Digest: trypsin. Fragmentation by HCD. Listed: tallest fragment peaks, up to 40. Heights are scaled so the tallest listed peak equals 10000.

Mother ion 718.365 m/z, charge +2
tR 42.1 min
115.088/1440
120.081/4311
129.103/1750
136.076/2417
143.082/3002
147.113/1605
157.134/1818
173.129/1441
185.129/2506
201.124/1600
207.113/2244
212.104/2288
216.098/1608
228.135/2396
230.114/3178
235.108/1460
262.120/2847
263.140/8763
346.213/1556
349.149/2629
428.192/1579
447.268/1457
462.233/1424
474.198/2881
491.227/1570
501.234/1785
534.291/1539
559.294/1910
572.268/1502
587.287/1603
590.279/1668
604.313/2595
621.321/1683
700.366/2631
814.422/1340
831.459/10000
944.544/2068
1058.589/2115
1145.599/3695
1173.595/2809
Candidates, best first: unassigned
Measured neutral mass: 1434.715 Da